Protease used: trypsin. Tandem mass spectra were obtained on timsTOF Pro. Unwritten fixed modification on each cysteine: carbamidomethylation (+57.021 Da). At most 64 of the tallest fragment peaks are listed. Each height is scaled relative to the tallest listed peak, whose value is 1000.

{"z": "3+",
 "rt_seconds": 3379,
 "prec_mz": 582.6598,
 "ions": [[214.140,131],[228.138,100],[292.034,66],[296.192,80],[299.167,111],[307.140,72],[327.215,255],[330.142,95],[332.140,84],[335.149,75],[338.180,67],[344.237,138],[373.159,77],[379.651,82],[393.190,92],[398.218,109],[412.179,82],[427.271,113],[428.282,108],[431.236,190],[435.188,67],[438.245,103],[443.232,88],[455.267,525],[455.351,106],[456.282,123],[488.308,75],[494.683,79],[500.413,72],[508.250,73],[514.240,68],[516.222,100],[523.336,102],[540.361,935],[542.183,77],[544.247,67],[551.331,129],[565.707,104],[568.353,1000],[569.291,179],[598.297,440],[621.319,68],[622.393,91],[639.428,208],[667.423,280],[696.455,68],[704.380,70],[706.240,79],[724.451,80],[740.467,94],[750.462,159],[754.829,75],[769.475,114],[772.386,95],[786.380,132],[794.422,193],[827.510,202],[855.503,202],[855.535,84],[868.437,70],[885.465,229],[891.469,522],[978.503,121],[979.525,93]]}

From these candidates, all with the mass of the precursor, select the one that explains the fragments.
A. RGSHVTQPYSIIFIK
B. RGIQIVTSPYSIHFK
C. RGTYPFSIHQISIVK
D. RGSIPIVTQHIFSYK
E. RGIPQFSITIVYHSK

Choose B, RGIQIVTSPYSIHFK. Ion types: b and y; matched: 0 for A, 10 for B, 0 for C, 1 for D and 1 for E.

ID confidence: high, 99%
Identified fragments: 228.138 b4++, 327.215 b3, 338.180 int SIH, 398.218 int IHF, 431.236 y3, 435.188 int SPYS, 438.245 b4-NH3, 455.267 b4, 540.361 a5, 551.331 b5-NH3, 568.353 b5, 598.297 int PYSIH, 639.428 a6, 667.423 b6, 750.462 b7-H2O, 794.422 y6, 827.510 a8, 855.503 b8, 891.469 y7, 978.503 y8